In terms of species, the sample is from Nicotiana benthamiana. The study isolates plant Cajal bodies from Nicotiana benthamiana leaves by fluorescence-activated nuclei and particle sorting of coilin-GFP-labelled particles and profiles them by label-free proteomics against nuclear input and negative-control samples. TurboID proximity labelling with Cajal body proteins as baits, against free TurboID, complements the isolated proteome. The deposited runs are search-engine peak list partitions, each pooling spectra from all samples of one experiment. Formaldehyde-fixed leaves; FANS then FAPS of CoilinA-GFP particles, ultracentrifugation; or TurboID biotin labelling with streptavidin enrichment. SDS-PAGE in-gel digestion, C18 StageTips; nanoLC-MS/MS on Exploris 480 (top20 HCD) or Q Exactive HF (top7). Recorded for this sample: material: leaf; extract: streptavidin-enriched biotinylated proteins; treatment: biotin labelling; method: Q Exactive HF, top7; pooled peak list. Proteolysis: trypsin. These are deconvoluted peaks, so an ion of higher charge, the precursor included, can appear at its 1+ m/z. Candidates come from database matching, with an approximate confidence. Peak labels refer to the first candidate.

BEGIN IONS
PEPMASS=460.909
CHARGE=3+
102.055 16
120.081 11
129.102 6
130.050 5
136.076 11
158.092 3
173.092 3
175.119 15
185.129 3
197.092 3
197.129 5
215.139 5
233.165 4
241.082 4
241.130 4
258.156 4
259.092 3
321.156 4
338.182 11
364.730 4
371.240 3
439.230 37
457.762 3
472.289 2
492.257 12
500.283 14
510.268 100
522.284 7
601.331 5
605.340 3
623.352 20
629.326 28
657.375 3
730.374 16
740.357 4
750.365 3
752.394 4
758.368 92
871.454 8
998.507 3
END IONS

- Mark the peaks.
  175.12 y1, 338.18 y2, 439.23 y3, 510.27 y4, 623.35 y5, 752.39 y6, 258.16 b2, 371.24 b3, 500.28 b4, 629.33 b5, 758.37 b6, 871.45 b7, 158.09 y1-NH3, 321.16 y2-NH3, 492.26 y4-H2O, 605.34 y5-H2O, 241.13 b2-NH3, 740.36 b6-H2O, 472.29 a4, 601.33 a5, 730.37 a6, 173.09 int. AT, 185.13 int. IA, 241.08 int. EQ[+0.9840]-H2O, 259.09 int. EQ[+0.9840], 102.06 imm(E), 136.08 imm(Y)

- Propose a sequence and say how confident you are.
  TRLEQ[+0.9840]EIATYR
Confidence: firm
Other candidates: nothing close